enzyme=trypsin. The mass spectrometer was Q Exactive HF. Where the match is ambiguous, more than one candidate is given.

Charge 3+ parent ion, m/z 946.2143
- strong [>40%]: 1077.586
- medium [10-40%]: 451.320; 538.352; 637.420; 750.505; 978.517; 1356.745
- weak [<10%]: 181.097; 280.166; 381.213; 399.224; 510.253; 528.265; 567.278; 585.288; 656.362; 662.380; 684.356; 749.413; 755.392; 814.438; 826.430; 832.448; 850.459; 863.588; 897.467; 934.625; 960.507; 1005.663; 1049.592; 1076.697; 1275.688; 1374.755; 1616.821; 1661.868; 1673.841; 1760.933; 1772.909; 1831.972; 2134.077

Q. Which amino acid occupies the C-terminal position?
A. It is lysine (K).

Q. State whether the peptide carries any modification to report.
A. Yes; a TMTpro tag on the N-terminus and a TMTpro tag on K23.

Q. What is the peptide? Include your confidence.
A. (tmtpro)-AASQSTQVPTVTEGVAAALLVSK(tmtpro) (99%)

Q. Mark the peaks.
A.
m/z 399.224: int(PTVT)
m/z 451.320: y1
m/z 528.265: int(PTVTE)
m/z 538.352: y2
m/z 585.288: int(PTVTEG)
m/z 637.420: y3
m/z 662.380: b4
m/z 749.413: b5
m/z 750.505: y4
m/z 832.448: b6-H2O
m/z 850.459: b6
m/z 863.588: y5
m/z 934.625: y6
m/z 960.507: b7-H2O
m/z 978.517: b7
m/z 1005.663: y7
m/z 1049.592: a8
m/z 1076.697: y8
m/z 1077.586: b8
m/z 1275.688: b10
m/z 1356.745: b11-H2O
m/z 1374.755: b11
m/z 1661.868: b14
m/z 1760.933: b15
m/z 1831.972: b16

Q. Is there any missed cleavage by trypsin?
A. No missed sites.

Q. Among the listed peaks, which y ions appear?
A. y1, y2, y3, y4, y5, y6, y7 and y8.

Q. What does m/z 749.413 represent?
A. The ion at m/z 749.413 is b5, corresponding to the first 5 residues (AASQS), charge 1+.

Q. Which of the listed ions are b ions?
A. b4, b5, b6, b7, b8, b10, b11, b14, b15 and b16.